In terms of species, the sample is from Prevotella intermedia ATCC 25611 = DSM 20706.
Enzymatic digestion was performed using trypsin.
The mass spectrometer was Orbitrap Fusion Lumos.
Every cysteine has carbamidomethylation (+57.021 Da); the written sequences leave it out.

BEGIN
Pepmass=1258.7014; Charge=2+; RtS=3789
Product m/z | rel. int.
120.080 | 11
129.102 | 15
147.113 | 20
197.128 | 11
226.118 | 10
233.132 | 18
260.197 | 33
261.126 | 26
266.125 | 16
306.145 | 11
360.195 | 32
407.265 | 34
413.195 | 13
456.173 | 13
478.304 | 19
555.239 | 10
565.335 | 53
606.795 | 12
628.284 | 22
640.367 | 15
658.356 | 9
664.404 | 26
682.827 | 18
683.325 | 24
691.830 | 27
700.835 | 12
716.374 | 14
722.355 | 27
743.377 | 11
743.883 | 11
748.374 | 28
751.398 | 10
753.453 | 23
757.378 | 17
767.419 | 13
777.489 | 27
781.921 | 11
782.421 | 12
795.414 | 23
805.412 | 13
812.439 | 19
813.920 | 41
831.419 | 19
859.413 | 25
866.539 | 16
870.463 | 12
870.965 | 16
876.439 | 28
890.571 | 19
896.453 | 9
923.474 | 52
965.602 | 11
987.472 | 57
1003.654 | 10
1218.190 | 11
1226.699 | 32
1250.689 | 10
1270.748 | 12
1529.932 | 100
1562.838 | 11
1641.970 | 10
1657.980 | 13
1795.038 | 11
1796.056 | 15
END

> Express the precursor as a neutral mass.
The expression (m/z − 1.00728) × 2 evaluates to 2515.388 Da.

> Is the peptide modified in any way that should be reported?
Yes, record oxidation on M1.

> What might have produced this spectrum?
M[Oxidation]LVTNFHQPQSTLLLLVSAFLK, probability 99%

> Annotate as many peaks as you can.
imm. F at 120.08 | y1-H2O at 129.10 | y1 at 147.11 | b2-CH4SO at 197.13 | int QP at 226.12 | a2 at 233.13 | y2 at 260.20 | b2 at 261.13 | int HQ at 266.13 | int SAF at 306.15 | b3 at 360.20 | y3 at 407.27 | int FHQ at 413.20 | y4 at 478.30 | y5 at 565.34 | int PQSTLL at 640.37 | b6-CH4SO at 658.36 | y6 at 664.40 | b12-H2O^2 at 691.83 | b12^2 at 700.84 | b6 at 722.36 | b13-H2O^2 at 748.37 | b13^2 at 757.38 | y7 at 777.49 | b7-CH4SO at 795.41 | b14-NH3^2 at 805.41 | b14^2 at 813.92 | a7 at 831.42 | b7 at 859.41 | b15^2 at 870.46 | b15^2 iso1 at 870.97 | y8 at 890.57 | b8-CH4SO at 923.47 | b8 at 987.47 | y9 at 1003.65 | precursor-CH4SO^2 at 1226.70 | y14 at 1529.93 | b14-CH4SO at 1562.84 | y15 at 1657.98 | y16 at 1795.04 | y16 iso1 at 1796.06

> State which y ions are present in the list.
y1, y2, y3, y4, y5, y6, y7, y8, y9, y14, y15 and y16.

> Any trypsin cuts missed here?
It has none.

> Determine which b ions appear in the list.
b2, b3, b6, b7, b8, b12, b13, b14 and b15.